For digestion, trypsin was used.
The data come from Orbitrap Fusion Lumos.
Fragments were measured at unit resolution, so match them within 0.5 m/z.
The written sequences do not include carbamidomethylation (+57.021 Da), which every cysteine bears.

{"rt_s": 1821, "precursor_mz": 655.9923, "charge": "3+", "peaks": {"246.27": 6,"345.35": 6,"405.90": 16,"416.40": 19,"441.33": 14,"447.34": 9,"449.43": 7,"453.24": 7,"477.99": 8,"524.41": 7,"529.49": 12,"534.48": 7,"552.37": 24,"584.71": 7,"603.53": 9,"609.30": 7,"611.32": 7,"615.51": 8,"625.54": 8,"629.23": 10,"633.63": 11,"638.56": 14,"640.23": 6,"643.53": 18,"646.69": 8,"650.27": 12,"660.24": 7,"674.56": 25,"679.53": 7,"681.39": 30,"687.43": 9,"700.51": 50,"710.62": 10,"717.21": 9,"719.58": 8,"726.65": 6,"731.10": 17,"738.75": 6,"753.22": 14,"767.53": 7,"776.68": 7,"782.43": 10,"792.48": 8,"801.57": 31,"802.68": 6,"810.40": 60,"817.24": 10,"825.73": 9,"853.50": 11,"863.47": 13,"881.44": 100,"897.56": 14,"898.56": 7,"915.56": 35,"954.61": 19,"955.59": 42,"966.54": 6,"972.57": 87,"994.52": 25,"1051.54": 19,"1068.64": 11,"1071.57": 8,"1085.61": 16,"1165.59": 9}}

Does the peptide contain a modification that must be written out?
Negative.

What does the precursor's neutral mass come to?
1964.955 Da; that is (m/z − 1.00728) times 3.

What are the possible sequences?
HADEVEEALGNTGNIAVAR
Assignment confidence: 99%

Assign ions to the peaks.
881.44 = b8, 972.57 = y10, 810.40 = b7, 700.51 = y7, 955.59 = y10-NH3, 915.56 = y9, 801.57 = y8, 681.39 = b6, 994.52 = b9, 552.37 = b5, 1051.54 = b10, 416.40 = y4, 954.61 = y10-H2O, 643.53 = y6 or y13^2+, 405.90 = b7^2+, 1085.61 = y11, 897.56 = y9-H2O, 441.33 = b8^2+, 863.47 = b8-H2O, 650.27 = parent-H2O^3+, 529.49 = y5, 1068.64 = y11-NH3, 782.43 = a7, 710.62 = b14-H2O^2+, 1165.59 = b11, 477.99 = y10-H2O^2+, 719.58 = b14^2+, 792.48 = b7-H2O, 453.24 = b4, 449.43 = y9-H2O^2+, 524.41 = a5, 345.35 = y3, 246.27 = y2, 802.68 = y8 13C

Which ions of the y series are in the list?
y2, y3, y4, y5, y7, y8, y9, y10 and y11.

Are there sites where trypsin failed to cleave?
Zero.